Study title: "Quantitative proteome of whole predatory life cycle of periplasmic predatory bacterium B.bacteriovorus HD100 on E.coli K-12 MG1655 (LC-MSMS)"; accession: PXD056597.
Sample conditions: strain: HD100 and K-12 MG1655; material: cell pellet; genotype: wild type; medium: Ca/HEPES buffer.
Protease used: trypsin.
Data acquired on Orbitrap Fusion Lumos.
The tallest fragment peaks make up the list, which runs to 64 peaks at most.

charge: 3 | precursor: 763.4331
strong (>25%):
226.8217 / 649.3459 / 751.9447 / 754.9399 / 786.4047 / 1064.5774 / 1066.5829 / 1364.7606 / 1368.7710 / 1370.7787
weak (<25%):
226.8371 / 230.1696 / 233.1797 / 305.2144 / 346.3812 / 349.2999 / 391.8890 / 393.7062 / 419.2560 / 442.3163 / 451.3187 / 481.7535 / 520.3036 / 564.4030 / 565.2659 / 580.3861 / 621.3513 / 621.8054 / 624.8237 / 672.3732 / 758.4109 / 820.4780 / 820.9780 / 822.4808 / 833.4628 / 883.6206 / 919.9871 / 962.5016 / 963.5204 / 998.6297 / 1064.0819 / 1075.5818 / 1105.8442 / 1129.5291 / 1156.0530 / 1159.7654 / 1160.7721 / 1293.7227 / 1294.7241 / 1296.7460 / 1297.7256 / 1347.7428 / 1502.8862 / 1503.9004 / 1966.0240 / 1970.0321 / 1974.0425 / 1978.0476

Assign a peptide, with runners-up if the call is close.
* (tmtpro)-GGTEHPMDLYK(tmtpro)K(tmtpro) | almost certain

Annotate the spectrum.
305.2144 → cleaved tag
393.7062 → b5++
419.2560 → b2
442.3163 → y2++
451.3187 → y1
520.3036 → b3
565.2659 → b8++
580.3861 → y4++
621.3513 → a4
621.8054 → b9++
649.3459 → b4
751.9447 → y7++
758.4109 → a5
786.4047 → b5
820.4780 → y8++
820.9780 → y8++ iso1
883.6206 → y2
1129.5291 → b8
1159.7654 → y4
1160.7721 → y4 iso1
1502.8862 → y7
1503.9004 → y7 iso1

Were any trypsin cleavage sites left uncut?
Cleavage was missed after K11, for a total of 1.